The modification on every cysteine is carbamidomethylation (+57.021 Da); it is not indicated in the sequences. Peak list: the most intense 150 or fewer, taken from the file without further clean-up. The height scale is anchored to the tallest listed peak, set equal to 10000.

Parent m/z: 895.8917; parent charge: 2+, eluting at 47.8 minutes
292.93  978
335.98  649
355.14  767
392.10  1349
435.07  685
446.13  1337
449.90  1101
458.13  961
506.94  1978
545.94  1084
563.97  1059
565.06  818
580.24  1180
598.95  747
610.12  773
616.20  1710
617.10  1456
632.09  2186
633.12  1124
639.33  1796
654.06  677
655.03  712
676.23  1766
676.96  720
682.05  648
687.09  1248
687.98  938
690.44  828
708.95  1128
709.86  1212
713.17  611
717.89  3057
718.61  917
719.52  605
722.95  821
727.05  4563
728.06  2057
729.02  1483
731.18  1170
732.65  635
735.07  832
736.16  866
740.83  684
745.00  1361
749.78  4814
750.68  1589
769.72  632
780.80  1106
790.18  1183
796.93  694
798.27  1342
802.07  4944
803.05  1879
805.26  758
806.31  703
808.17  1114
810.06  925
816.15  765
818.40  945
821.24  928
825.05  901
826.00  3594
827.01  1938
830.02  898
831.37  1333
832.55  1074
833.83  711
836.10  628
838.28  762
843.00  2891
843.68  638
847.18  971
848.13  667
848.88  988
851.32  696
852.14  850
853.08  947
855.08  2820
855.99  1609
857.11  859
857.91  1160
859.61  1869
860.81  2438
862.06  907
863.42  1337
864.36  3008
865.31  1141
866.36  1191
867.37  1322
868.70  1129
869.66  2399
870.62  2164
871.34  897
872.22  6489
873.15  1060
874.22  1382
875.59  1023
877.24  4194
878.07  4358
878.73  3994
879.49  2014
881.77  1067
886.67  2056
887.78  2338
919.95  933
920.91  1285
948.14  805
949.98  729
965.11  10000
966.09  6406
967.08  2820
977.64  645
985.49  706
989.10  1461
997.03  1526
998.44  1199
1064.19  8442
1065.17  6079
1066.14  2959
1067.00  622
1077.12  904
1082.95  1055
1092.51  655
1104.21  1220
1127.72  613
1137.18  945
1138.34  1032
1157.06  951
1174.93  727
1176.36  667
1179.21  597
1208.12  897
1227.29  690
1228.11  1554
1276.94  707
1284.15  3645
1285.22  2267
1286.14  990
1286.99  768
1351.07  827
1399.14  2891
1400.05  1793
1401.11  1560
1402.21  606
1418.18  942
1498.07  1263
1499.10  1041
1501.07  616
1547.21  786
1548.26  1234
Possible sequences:
1. YEVDGYVYDANEEPK	secure, 99%
Calculated monoisotopic mass: 1789.7683 Da
Matched intensity: 33%
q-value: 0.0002
Measured neutral mass: 1789.769 Da
Ion assignments: 292.93 is b2, 506.94 is b4, 545.94 is b5-H2O, 563.97 is b5, 598.95 is y5-NH3, 687.09 is y6, 708.95 is b6-H2O, 727.05 is b6, 728.06 is b6 iso1, 749.78 is y13²⁺, 802.07 is y7, 803.05 is y7 iso1, 808.17 is b7-H2O, 826.00 is b7, 827.01 is b7 iso1, 886.67 is p-H2O²⁺, 948.14 is y8-NH3, 965.11 is y8, 966.09 is y8 iso1, 989.10 is b8, 1064.19 is y9, 1065.17 is y9 iso1, 1104.21 is b9, 1227.29 is y10, 1284.15 is y11, 1285.22 is y11 iso1, 1547.21 is b13

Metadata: The proteins were cleaved with trypsin. Note that fragmentation was by CID. Low-resolution MS/MS; allow 0.5 m/z on fragment masses.